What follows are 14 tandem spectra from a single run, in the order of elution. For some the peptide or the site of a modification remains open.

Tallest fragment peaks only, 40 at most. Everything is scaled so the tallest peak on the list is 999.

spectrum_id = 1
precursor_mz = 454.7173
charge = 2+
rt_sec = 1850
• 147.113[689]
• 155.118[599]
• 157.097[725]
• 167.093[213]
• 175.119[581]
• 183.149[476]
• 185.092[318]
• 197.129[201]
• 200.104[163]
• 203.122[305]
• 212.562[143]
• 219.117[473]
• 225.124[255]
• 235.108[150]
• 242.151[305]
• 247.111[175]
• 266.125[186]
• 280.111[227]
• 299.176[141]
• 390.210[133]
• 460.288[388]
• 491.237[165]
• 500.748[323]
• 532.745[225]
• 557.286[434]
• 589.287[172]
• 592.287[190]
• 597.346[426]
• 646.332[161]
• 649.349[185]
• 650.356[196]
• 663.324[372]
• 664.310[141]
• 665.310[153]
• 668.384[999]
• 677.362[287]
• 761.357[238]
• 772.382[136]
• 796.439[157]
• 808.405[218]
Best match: FDAH[Carbamidomethyl]YAK (35%)
Peak identities: [(147.113, "y1+"), (235.108, "a2+"), (557.286, "y4-H2O+"), (646.332, "y5+"), (761.357, "y6+")]

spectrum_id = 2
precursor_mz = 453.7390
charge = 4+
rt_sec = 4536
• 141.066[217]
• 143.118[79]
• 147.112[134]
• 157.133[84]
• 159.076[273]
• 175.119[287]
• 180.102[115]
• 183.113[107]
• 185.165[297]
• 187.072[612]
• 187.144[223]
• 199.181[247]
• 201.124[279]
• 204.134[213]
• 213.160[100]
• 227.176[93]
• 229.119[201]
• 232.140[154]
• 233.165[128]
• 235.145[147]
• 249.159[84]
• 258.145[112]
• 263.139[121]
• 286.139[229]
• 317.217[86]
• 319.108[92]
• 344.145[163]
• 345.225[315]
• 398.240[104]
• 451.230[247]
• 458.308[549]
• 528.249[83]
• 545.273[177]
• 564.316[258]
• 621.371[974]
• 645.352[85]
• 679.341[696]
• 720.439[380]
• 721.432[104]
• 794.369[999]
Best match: LLGNM[Oxidation]IVIMM[Dioxidation]GHHLGK (20%); else LLGNM[Oxidation]IVIM[Dioxidation]MGHHLGK (15%)
Peak identities (top candidate): [(147.112, "y1+"), (199.181, "a2+"), (204.134, "y2+"), (227.176, "b2+"), (317.217, "y3+"), (319.108, "int GNM[Oxidation]"), (398.240, "b4+"), (528.249, "b5-NH3+"), (545.273, "b5+")]

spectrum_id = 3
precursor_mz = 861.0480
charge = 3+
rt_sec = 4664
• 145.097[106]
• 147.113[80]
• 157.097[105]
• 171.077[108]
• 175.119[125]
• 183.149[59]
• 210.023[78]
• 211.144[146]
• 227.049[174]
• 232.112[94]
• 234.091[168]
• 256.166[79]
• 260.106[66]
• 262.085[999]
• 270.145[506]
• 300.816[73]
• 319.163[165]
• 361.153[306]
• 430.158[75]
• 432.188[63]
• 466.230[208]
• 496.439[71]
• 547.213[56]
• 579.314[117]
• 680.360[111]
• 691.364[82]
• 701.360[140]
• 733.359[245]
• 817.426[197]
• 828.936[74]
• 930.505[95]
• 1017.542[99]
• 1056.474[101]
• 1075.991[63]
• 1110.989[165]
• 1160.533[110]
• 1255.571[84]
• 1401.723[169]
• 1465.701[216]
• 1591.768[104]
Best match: TC[Carbamidomethyl]VADENAENC[Carbamidomethyl]DK[Carbamidomethyl]SIHTLFGDK (60%); else TC[Carbamidomethyl]VADENAENC[Carbamidomethyl]D[Carbamidomethyl]KSIHTLFGDK (5%)
Peak identities (top candidate): [(147.113, "y1+"), (232.112, "int C[Carbamidomethyl]V-CO"), (234.091, "a2+"), (260.106, "int C[Carbamidomethyl]V"), (262.085, "b2+"), (319.163, "y3+"), (361.153, "b3+"), (430.158, "int ADEN"), (432.188, "b4+"), (466.230, "y4+"), (547.213, "b5+"), (579.314, "y5+"), (680.360, "y6+"), (817.426, "y7+"), (930.505, "y8+"), (1017.542, "y9+"), (1110.989, "y19++"), (1160.533, "y20++"), (1591.768, "y13+")]

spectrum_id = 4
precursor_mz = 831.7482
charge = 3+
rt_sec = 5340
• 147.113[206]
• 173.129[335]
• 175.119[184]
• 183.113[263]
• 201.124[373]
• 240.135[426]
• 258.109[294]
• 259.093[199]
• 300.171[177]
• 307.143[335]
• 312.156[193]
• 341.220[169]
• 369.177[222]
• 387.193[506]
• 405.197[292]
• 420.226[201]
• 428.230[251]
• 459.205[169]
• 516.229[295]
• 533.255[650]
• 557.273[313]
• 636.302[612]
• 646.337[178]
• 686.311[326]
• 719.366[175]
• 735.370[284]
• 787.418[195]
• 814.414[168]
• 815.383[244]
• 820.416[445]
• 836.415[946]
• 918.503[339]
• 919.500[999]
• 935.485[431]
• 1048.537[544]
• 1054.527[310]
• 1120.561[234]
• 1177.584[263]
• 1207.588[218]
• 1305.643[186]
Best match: LSEEVNDKLQESGQVTVSELC[Carbamidomethyl]K selected as M+1 (98%)
Peak identities: [(147.113, "y1+"), (173.129, "a2+"), (183.113, "b2-H2O+"), (201.124, "b2+"), (307.143, "y2+"), (312.156, "b3-H2O+"), (420.226, "y3+"), (459.205, "b4+"), (636.302, "y5+"), (735.370, "y6+"), (836.415, "y7+"), (935.485, "y8+"), (1120.561, "y10+"), (1207.588, "y11+")]

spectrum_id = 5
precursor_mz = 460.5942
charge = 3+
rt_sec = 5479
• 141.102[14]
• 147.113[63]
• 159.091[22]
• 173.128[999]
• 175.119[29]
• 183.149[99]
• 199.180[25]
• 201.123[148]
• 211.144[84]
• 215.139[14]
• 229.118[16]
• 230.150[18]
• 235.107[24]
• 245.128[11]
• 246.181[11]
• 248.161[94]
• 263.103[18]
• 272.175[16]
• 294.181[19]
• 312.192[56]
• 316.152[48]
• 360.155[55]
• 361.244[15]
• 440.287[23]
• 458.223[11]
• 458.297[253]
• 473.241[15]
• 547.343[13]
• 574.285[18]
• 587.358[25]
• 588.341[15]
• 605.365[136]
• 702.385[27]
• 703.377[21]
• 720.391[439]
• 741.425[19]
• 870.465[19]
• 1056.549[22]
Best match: PLIWEGHTSLVK (90%)
Peak identities: [(147.113, "y1+"), (159.091, "W immonium"), (183.149, "a2+"), (211.144, "b2+"), (215.139, "y4-NH3++"), (246.181, "y2+"), (547.343, "y5+"), (741.425, "y7+"), (870.465, "y8+"), (1056.549, "y9+")]

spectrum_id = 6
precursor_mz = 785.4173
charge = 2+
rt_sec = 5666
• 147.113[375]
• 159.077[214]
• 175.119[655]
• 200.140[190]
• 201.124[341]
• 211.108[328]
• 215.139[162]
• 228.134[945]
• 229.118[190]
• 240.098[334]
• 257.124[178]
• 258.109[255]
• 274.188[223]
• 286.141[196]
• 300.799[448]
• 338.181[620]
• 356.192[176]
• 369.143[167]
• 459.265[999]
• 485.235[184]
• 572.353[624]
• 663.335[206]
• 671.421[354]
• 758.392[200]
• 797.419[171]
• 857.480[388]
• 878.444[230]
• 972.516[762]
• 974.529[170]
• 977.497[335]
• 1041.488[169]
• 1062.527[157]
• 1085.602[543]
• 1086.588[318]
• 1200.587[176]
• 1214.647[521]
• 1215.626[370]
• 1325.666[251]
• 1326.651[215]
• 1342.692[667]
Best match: VQQEIDE[Carbamidomethyl]VIGQVR (75%)
Peak identities: [(175.119, "y1+"), (200.140, "a2+"), (201.124, "int ID-CO"), (211.108, "b2-NH3+"), (228.134, "b2+"), (229.118, "int ID"), (240.098, "int QE-H2O"), (257.124, "int QQ"), (258.109, "int QE"), (274.188, "y2+"), (286.141, "int E[Carbamidomethyl]V"), (338.181, "b3-H2O+"), (356.192, "b3+"), (459.265, "y4+"), (485.235, "b4+"), (572.353, "y5+"), (663.335, "y11-NH3++"), (671.421, "y6+"), (857.480, "y7+"), (972.516, "y8+"), (1085.602, "y9+"), (1214.647, "y10+"), (1325.666, "y11-NH3+"), (1342.692, "y11+")]

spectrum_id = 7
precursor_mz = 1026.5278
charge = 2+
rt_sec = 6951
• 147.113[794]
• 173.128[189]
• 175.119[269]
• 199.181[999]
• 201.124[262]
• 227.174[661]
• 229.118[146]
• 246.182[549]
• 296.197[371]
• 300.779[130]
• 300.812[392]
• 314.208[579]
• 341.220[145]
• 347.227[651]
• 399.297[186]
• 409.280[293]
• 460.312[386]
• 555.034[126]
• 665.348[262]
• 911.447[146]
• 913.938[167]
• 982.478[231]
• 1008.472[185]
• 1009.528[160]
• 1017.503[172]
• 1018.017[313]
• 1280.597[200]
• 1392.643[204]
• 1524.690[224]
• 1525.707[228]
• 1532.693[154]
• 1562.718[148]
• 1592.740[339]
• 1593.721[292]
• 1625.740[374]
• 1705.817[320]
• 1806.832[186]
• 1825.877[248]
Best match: LISLTDENALAGNEELTVK and a sodium ion in place of a proton (+21.982 Da), position not fixed by the fragments (90%)
Peak identities: [(147.113, "y1+"), (173.128, "int IS-CO"), (199.181, "a2+"), (201.124, "int IS"), (227.174, "b2+"), (246.182, "y2+"), (296.197, "b3-H2O+"), (314.208, "b3+"), (347.227, "y3+"), (409.280, "b4-H2O+"), (460.312, "y4+"), (911.447, "y8+"), (982.478, "y9+"), (1017.503, "precursor-H2O++"), (1018.017, "precursor-NH3++"), (1392.643, "y13-NH3+"), (1524.690, "y14+"), (1592.740, "b15+"), (1625.740, "y15+"), (1705.817, "b16+"), (1825.877, "y17+")]

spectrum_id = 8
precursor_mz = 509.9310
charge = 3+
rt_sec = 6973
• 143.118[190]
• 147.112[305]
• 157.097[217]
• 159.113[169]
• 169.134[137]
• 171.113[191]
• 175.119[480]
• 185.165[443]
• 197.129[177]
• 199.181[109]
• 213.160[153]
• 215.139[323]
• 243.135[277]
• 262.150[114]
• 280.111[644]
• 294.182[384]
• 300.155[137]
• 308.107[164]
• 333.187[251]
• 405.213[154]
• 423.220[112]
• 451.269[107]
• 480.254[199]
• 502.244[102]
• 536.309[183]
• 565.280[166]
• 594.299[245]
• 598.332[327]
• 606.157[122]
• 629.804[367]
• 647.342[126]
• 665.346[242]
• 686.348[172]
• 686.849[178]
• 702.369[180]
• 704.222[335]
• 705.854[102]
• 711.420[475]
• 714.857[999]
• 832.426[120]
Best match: VGLELIASENFASR, carrying a sodium ion in place of a proton (+21.982 Da) at an undetermined site (90%)
Peak identities: [(157.097, "b2+"), (175.119, "y1+"), (262.150, "y2+"), (300.155, "int GLE"), (333.187, "y3+"), (480.254, "y4+"), (565.280, "y10++"), (594.299, "y5+"), (629.804, "y11++"), (686.348, "y12++"), (686.849, "y12++ isotope"), (705.854, "y13-H2O++"), (714.857, "y13++")]

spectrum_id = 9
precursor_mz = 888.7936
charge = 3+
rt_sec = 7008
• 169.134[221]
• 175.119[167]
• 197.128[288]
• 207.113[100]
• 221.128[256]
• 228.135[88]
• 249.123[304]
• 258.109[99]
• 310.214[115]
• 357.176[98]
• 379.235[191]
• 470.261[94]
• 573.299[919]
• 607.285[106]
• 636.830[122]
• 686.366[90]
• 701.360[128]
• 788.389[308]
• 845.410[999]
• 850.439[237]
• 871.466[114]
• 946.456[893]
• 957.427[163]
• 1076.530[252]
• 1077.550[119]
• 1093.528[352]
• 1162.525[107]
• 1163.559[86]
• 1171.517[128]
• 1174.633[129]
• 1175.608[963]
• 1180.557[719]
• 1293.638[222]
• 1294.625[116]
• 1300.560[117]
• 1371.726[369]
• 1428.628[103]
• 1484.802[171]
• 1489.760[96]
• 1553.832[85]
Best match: VGEALVSH[Carbamidomethyl]PEVPVISFTGSQPTAER (70%)
Peak identities: [(169.134, "int VP-CO"), (175.119, "y1+"), (197.128, "int VP"), (221.128, "int FT-CO"), (249.123, "int FT"), (258.109, "int GEA"), (310.214, "int PVI"), (357.176, "b4+"), (470.261, "b5+"), (573.299, "y5+"), (636.830, "b12++"), (686.366, "b13++"), (701.360, "y6+"), (788.389, "y7+"), (845.410, "y8+"), (850.439, "b8+"), (946.456, "y9+"), (1076.530, "b10+"), (1093.528, "y10+"), (1175.608, "b11+"), (1180.557, "y11+"), (1293.638, "y12+"), (1371.726, "b13+"), (1484.802, "b14+"), (1489.760, "y14+"), (1553.832, "b15-H2O+")]

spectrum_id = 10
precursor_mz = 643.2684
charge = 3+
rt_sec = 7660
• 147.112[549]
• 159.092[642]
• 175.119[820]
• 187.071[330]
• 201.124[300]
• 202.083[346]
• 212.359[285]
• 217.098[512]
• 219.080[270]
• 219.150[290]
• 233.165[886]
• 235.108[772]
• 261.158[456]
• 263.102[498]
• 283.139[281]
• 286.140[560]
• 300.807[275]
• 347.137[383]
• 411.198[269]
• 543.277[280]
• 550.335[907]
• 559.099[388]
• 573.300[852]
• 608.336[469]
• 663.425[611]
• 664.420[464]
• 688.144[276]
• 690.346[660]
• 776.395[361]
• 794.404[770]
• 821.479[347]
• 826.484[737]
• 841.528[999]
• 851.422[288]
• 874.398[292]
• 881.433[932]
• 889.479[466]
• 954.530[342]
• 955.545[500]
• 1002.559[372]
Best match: FDGGEEVFLSGEFNSLK plus an iron(III) ion in place of three protons (+52.911 Da), site not determined (40%)
Peak identities: [(147.112, "y1+"), (235.108, "a2+"), (263.102, "b2+"), (559.099, "b5+"), (608.336, "y5+"), (688.144, "b6+"), (776.395, "y7-H2O+"), (794.404, "y7+"), (881.433, "y8+")]

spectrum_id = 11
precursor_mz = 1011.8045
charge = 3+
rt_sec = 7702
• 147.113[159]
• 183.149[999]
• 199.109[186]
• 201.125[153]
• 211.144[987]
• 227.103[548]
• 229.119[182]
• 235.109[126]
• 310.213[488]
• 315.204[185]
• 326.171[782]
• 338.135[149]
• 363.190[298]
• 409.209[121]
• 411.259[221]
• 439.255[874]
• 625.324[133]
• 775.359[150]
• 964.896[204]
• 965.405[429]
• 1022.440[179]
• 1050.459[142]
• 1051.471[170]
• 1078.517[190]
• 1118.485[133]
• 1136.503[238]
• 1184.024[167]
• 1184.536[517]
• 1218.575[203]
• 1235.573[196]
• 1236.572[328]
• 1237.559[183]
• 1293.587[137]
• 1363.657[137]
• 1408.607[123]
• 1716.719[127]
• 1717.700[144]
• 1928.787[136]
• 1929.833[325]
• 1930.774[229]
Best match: no peptide assigned

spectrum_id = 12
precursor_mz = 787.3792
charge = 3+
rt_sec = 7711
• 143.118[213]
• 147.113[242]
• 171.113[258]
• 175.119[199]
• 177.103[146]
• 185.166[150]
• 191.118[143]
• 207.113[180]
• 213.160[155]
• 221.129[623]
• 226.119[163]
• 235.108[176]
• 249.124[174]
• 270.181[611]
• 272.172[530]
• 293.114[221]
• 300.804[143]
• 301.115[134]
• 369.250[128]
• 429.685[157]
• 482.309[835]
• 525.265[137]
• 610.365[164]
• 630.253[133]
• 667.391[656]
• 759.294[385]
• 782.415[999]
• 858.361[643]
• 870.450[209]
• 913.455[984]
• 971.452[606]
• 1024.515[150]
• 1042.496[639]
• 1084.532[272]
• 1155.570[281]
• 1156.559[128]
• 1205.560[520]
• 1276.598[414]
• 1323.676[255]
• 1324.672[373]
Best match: AM[Oxidation]DPQAEVLLAYEMN[Deamidated]GQPLPR (95%)
Peak identities: [(175.119, "y1+"), (185.166, "int VL-CO"), (207.113, "int AY-CO"), (213.160, "int VL"), (226.119, "int PQ"), (235.108, "int AY"), (272.172, "y2+"), (293.114, "int YE"), (301.115, "int N[Deamidated]GQ"), (482.309, "y4+"), (525.265, "int PQAEV"), (610.365, "y5+"), (630.253, "b6+"), (667.391, "y6+"), (759.294, "b7+"), (782.415, "y7+"), (858.361, "b8+"), (913.455, "y8+"), (971.452, "b9+"), (1042.496, "y9+"), (1084.532, "b10+"), (1155.570, "b11+"), (1205.560, "y10+"), (1276.598, "y11+")]

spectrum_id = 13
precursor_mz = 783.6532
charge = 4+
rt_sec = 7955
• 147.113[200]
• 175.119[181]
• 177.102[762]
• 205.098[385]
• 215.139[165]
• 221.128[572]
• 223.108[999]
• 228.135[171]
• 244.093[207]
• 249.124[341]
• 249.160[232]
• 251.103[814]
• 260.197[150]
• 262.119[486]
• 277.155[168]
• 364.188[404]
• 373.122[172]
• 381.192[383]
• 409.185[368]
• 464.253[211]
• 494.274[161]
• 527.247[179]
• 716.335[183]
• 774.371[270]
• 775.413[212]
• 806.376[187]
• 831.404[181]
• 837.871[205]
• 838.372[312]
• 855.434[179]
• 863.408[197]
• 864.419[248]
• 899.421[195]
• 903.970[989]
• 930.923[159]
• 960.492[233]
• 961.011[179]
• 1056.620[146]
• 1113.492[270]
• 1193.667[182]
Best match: SYIYLDTEAGVLPC[Carbamidomethyl]N[Deamidated]QIHTVQAHFILK (65%); else SYIYLDTEAGVLPC[Carbamidomethyl]NQ[Deamidated]IHTVQAHFILK (20%)
Peak identities (top candidate): [(147.113, "y1+"), (223.108, "a2+"), (228.135, "int AGV"), (251.103, "b2+"), (260.197, "y2+"), (364.188, "b3+"), (527.247, "b4+"), (775.413, "y13++"), (855.434, "y14++"), (903.970, "y15++"), (1056.620, "y9+"), (1113.492, "b10+"), (1193.667, "y10+")]

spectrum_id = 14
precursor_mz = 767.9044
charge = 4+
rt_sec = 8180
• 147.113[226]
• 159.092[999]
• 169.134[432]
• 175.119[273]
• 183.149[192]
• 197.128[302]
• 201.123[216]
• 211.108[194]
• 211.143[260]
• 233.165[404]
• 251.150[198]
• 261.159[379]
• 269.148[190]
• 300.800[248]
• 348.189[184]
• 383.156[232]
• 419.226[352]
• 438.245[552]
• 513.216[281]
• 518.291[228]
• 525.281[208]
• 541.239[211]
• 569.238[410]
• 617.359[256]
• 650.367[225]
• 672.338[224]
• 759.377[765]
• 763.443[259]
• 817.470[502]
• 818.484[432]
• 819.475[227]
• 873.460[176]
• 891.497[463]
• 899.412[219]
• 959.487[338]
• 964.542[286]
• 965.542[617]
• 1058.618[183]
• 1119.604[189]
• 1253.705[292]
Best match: PVASC[Carbamidomethyl]GDLIAELLHIPFLYSLSFSPGHK (85%)
Peak identities: [(147.113, "y1+"), (169.134, "a2+"), (197.128, "b2+"), (348.189, "int LSF"), (438.245, "y4+"), (525.281, "y5+"), (672.338, "y6+"), (759.377, "y7+"), (959.487, "y9+")]

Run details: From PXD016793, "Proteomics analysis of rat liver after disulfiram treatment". The sample originates from Rattus norvegicus. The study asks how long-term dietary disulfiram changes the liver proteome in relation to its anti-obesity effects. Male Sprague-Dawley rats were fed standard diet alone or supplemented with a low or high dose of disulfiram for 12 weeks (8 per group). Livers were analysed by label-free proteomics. Experimental condition: strain: Sprague-Dawley; material: liver; treatment: none (standard diet alone); dose: 0 mg/kg body weight; medium: standard diet; time: 12 weeks. Digestion of the proteins employed trypsin. MS/MS on Q Exactive, fragmentation by HCD.